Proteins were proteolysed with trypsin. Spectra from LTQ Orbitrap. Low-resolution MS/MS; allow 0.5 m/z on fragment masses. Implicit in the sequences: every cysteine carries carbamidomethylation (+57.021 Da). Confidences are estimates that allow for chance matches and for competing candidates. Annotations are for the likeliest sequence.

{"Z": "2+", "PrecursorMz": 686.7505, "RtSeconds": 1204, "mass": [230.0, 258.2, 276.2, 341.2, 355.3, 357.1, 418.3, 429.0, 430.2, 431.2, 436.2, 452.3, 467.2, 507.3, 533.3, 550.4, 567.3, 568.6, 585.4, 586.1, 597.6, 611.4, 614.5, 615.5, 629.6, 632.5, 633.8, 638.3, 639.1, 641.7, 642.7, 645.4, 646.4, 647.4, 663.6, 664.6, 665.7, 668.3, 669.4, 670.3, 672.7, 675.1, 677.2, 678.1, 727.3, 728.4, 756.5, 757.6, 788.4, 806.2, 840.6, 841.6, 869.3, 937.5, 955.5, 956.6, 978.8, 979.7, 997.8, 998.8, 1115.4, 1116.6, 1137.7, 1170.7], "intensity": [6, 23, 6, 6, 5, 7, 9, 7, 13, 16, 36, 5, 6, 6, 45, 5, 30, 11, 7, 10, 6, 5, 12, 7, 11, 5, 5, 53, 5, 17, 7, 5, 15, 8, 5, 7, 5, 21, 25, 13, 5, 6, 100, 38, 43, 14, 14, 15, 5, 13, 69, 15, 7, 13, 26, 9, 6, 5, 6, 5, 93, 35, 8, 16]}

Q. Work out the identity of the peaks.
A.
258.2,b2
276.2,y2
418.3,b3
436.2,y3
533.3,b4
550.4,y4-NH3
567.3,y4
638.3,y9++
646.4,b5
647.4,b5 iso1
727.3,y5
728.4,y5 iso1
788.4,b6-H2O
806.2,b6
840.6,y6
841.6,y6 iso1
937.5,b7 or y7-H2O
955.5,y7
956.6,y7 iso1
1115.4,y8

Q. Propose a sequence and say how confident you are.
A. PCCDLCMCTR - 0.99

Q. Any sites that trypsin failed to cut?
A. There are none.

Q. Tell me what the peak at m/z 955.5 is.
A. It is y7 at m/z 955.5: the last 7 residues (DLCMCTR), charge 1+.

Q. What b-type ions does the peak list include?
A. b2, b3, b4, b5 and b6.